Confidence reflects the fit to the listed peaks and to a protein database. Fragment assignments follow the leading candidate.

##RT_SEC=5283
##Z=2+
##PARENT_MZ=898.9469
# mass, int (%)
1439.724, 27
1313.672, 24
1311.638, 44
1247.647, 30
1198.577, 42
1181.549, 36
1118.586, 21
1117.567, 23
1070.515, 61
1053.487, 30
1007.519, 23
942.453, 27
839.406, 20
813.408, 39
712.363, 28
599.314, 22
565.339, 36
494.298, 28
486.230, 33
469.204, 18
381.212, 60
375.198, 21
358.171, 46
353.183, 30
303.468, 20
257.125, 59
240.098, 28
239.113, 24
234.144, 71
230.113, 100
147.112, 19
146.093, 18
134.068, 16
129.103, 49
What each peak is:
* 147.112 = y1
* 234.144 = y2
* 381.212 = y3
* 494.298 = y4
* 565.339 = y5
* 712.363 = y6
* 813.408 = y7
* 942.453 = y8
* 1070.515 = y9
* 1198.577 = y10
* 1311.638 = y11
* 1439.724 = y12
* 230.113 = b2
* 358.171 = b3
* 486.230 = b4
* 599.314 = b5
* 129.103 = y1-H2O
* 1053.487 = y9-NH3
* 1181.549 = y10-NH3
* 839.406 = y14-H2O^2
* 469.204 = b4-NH3
* 257.125 = int QQ
Sequence: TQQQLQQETM(ox)ALFSK (99%)
Chemical formula: C76H125N21O27S
Precursor error: +1.0 ppm
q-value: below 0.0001
Taxon: Bacillus atrophaeus
Observed mass: 1795.879 Da
Order not shown by the fragments: T1-Q2

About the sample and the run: The biological material was derived from Bacillus atrophaeus ATCC 9372. Sample details: strain: ATCC 9372; material: spores; extract: SDS-PAGE single band, trypsin digest. Digestion protease: trypsin. Instrument used: Q Exactive HF.